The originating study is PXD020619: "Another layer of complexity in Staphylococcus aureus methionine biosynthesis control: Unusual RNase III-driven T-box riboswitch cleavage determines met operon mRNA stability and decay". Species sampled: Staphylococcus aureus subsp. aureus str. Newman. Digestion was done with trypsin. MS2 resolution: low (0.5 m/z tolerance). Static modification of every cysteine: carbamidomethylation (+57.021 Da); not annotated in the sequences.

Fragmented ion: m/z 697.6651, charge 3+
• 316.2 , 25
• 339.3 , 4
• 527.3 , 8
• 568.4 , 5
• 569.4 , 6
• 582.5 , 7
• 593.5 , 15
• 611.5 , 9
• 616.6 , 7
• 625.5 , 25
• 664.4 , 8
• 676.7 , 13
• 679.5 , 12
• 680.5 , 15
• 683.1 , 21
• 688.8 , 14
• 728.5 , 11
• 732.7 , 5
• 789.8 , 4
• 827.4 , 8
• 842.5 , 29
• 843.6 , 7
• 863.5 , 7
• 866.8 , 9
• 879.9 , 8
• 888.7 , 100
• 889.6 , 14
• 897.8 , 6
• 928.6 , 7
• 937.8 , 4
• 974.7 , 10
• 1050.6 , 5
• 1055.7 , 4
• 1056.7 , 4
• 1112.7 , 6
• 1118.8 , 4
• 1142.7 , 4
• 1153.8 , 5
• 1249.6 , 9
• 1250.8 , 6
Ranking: {"TPDGEFR(+10)DIAHPINSDMR(+10)": 0.80}
Measured neutral mass: 2089.973 Da
Marked peaks:
ion	m/z
y2	316.2
y10++	582.5
y15+++	593.5
b11++	625.5
y6-NH3	728.5
y7	842.5
y7 M+1	843.6
b16++	888.7
b8	928.6
y9	1050.6
b10	1112.7
b11	1249.6
b11 M+1	1250.8